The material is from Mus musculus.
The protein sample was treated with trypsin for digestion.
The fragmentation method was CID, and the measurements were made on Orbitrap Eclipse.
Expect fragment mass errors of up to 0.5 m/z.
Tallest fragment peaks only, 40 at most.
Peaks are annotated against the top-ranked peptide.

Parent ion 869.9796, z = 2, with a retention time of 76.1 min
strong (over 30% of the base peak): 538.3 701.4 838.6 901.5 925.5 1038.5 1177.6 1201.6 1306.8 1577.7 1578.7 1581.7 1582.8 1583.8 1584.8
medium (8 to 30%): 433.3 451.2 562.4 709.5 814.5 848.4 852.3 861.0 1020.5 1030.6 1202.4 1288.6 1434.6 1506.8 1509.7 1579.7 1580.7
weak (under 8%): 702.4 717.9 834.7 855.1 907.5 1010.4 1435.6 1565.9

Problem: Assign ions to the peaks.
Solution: b1 (433.3), y1 (451.2), y2 (538.3), b2 (562.4), y3 (701.4), y3 iso1 (702.4), b3 (709.5), y4 (814.5), b4 (838.6), precursor-H2O^2+ (861.0), y5 (901.5), b5-H2O (907.5), b5 (925.5), b6-H2O (1020.5), y6 (1030.6), b6 (1038.5), y7 (1177.6), b7 (1201.6), b7 iso1 (1202.4), b8 (1288.6), y8 (1306.8)

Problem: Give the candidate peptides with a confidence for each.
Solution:
#1 [TMTpro]-QEFESIYSK[TMTpro], 99%

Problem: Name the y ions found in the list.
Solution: y1, y2, y3, y4, y5, y6, y7 and y8.